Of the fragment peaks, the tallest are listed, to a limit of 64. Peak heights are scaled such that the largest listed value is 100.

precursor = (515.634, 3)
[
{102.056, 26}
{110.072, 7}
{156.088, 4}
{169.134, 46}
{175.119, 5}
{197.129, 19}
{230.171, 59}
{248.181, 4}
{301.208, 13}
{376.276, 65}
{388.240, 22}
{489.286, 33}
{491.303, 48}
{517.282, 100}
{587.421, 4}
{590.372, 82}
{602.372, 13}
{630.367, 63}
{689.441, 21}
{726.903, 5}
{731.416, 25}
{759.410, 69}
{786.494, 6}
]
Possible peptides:
- (tmt)-ASELEPVVDK(tmt) (99%)
Calculated monoisotopic mass: 1543.8863 Da
Explained intensity: 96%
Stretches of unproven order: none
Fragment matches: [(376.276, "y1"), (491.303, "y2"), (590.372, "y3"), (689.441, "y4"), (786.494, "y5"), (301.208, "b1"), (388.240, "b2"), (517.282, "b3"), (630.367, "b4"), (759.410, "b5"), (489.286, "a3"), (602.372, "a4"), (731.416, "a5"), (169.134, "internal PV-CO"), (197.129, "internal PV"), (102.056, "Imm-E"), (230.171, "intact tag")]

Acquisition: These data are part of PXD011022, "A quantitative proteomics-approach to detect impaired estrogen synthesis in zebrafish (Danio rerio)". Taxonomy: Danio rerio. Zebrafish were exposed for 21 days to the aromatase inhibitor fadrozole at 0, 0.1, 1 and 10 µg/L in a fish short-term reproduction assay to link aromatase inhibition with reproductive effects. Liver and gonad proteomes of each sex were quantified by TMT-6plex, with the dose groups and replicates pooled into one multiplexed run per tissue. The sample: material: liver; time: 21 days exposure. The protease here was trypsin. Note that the instrument was Q Exactive.